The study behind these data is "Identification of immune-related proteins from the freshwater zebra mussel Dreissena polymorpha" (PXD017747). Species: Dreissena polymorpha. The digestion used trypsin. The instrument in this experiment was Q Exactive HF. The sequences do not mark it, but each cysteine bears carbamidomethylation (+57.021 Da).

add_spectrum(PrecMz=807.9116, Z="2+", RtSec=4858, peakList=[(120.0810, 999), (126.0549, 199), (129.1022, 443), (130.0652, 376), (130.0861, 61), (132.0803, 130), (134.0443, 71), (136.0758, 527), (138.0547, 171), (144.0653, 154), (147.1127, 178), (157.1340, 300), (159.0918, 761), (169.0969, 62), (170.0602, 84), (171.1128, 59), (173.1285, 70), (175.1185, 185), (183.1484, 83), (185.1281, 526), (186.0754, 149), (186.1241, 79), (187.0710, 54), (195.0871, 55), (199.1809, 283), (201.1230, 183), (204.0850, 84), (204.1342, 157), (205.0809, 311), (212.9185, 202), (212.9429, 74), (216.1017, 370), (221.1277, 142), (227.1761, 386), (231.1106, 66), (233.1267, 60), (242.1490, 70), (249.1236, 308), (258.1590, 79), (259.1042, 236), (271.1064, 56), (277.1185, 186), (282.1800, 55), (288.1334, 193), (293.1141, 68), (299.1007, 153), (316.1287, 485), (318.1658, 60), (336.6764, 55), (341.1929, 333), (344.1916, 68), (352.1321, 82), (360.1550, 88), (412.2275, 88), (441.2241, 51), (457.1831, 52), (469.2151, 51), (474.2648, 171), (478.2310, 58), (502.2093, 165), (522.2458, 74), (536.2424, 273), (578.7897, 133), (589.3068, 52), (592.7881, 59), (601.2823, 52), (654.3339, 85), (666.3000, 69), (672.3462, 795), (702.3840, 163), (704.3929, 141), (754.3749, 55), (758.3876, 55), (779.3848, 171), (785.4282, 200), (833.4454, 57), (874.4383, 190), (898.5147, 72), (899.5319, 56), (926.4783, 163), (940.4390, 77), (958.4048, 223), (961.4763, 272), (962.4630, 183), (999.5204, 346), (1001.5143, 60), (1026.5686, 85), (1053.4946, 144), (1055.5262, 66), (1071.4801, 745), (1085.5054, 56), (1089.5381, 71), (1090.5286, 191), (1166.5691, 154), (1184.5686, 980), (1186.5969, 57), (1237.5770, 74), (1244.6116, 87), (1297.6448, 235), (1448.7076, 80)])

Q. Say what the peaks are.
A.
134.0443  y1
205.0809  y2
318.1658  y3
352.1321  b3
666.3000  b6
958.4048  b8
1071.4801  b9
536.2424  b9 2+
1184.5686  b10
592.7881  b10 2+
1297.6448  b11
187.0710  y2-H2O
1166.5691  b10-H2O
478.2310  internal-YEGK
136.0758  imm Y

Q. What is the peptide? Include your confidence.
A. MGYEGKYELLILAD
Reliability: 99%
Other contenders: -

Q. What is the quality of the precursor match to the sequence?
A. Referenced to the computed m/z of 807.9078, the error is +4.7 ppm.

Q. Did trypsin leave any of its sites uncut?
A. Missed after K6; count 1.